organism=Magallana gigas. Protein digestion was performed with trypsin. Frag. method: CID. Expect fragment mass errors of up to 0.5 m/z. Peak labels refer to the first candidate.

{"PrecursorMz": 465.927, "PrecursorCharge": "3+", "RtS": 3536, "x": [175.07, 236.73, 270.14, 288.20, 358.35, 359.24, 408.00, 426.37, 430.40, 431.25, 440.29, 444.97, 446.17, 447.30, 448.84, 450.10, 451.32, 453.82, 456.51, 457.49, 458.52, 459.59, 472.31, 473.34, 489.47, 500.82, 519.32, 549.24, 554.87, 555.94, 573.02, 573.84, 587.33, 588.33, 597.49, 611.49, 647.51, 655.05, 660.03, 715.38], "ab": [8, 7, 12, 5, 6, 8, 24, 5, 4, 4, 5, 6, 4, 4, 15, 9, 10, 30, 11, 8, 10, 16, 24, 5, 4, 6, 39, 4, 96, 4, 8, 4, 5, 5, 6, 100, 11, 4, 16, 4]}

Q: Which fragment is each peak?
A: 472.31 -> y4+, 236.73 -> y4++, 426.37 -> y7++, 519.32 -> y9++, 408.00 -> y11+++, 655.05 -> y12++, 359.24 -> b4+, 440.29 -> b5-H2O+, 453.82 -> b9-H2O++, 175.07 -> b2+ or y1+, 270.14 -> b3-H2O+ or y2-H2O+, 554.87 -> y10++ or b11++, 611.49 -> y11++ or b12++, 473.34 -> y4+ 13C

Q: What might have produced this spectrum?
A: SSLAVSHLEPSIR
Confidence in the match: secure

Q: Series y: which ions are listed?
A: y4, y7, y9, y11 and y12.

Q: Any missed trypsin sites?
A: Missed sites: 0.

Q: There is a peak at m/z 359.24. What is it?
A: The peak at m/z 359.24 comes from b4+, that is, the first 4 residues (SSLA), charge 1+.

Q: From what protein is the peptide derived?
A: Sidoreflexin (A0A8W8IXI8), residues 312 to 324 (shared; other genes: 2).